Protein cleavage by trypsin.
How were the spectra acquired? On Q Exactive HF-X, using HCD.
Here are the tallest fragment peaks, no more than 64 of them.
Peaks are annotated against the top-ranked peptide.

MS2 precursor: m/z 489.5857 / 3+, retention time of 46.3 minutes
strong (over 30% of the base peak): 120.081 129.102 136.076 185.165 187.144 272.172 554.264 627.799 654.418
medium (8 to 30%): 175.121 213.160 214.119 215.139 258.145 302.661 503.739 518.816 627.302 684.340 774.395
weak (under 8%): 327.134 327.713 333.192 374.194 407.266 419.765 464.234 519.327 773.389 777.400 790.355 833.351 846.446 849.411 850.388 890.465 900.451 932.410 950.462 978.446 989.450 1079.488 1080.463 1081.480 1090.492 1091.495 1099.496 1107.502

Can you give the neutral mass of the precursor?
With 1.00728 as the proton mass, (m/z − 1.00728) × 3 = 1465.735 Da.

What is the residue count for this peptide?
It contains 13 residues.

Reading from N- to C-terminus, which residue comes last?
R, arginine.

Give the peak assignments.
m/z 175.121: y1 +R
m/z 302.661: y5^2
m/z 850.388: y7 +MD
m/z 503.739: y9^2 +GV
m/z 554.264: y10^2 +T
m/z 627.799: y11^2 +F
m/z 684.340: y12^2 +L
m/z 213.160: b2 +VL
m/z 950.462: b9
m/z 833.351: y7-17
m/z 989.450: y9-17
m/z 1090.492: y10-17
m/z 185.165: a2
m/z 258.145: internal-TGV
m/z 120.081: imm F
m/z 1091.495: y10-17 iso1

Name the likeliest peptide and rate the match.
VLFTGVMDSRGER
Probability correct: 99%

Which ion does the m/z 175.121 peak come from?
m/z 175.121: y1, the last residue (R), charge 1+.

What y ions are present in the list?
y1, y5, y7, y9, y10, y11 and y12.

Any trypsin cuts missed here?
n = 1; after R10.

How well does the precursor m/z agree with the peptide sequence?
The calculated m/z comes out at 489.5855, for an error of +0.4 ppm.